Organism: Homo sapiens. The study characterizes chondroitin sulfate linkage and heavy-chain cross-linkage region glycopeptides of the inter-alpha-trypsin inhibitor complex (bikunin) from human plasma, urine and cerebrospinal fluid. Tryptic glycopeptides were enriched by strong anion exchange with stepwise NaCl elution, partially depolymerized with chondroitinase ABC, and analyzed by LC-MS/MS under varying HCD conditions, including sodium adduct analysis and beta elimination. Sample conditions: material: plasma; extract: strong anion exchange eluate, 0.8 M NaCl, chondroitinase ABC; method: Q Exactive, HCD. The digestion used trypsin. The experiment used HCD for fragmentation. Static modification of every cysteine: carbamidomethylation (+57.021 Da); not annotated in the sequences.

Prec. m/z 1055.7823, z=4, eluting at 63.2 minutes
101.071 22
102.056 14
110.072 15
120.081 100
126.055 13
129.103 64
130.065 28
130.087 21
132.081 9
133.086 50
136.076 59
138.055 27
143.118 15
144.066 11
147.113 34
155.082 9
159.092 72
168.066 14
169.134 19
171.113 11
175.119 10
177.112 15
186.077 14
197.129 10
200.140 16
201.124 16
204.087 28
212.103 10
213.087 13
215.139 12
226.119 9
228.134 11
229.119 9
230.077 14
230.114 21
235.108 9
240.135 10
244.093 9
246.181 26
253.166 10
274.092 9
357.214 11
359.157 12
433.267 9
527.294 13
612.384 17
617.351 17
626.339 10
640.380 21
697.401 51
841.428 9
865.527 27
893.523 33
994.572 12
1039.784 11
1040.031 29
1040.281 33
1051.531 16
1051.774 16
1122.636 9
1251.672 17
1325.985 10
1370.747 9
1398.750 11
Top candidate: LREQLGPVTQEFWDNLEKETEGLRQEM(ox)SKDLEEVK (confidence 90%)
Modifications: oxidation on M27; Elemental formula: C182H291N49O64S; Monoisotopic mass: 4219.0743 Da; Mass error: +6.1 ppm; From protein: Apolipoprotein A-I (APOA1, P02647); Location: 84-118; Taxon: Homo sapiens; Stretches of unproven order: L1-Q4, P7-V8, W13-D30, L31-E33
Peak identities:
101.071 22 Q immonium
102.056 14 E immonium
110.072 15 ?
120.081 100 F immonium
126.055 13 ?
129.103 64 y1-H2O
130.065 28 ?
130.087 21 y1-NH3
132.081 9 ?
133.086 50 ?
136.076 59 ?
138.055 27 ?
143.118 15 ?
144.066 11 ?
147.113 34 y1
155.082 9 ?
159.092 72 W immonium
168.066 14 ?
169.134 19 ?
171.113 11 ?
175.119 10 ?
177.112 15 ?
186.077 14 ?
197.129 10 ?
200.140 16 ?
201.124 16 ?
204.087 28 ?
212.103 10 ?
213.087 13 ?
215.139 12 ?
226.119 9 ?
228.134 11 ?
229.119 9 ?
230.077 14 ?
230.114 21 ?
235.108 9 ?
240.135 10 ?
244.093 9 ?
246.181 26 y2
253.166 10 b2-NH3
274.092 9 ?
357.214 11 y3-H2O
359.157 12 internal-TQE
433.267 9 ?
527.294 13 b4
612.384 17 a5
617.351 17 y5
626.339 10 b11++
640.380 21 b5
697.401 51 b6
841.428 9 b14-H2O++
865.527 27 a8
893.523 33 b8
994.572 12 b9
1039.784 11 precursor-CH4SO++++
1040.031 29 precursor-CH4SO++++ 13C
1040.281 33 precursor-CH4SO++++ 13C2
1051.531 16 precursor-NH3++++
1051.774 16 precursor-NH3++++ 13C
1122.636 9 b10
1251.672 17 b11
1325.985 10 ?
1370.747 9 a12
1398.750 11 b12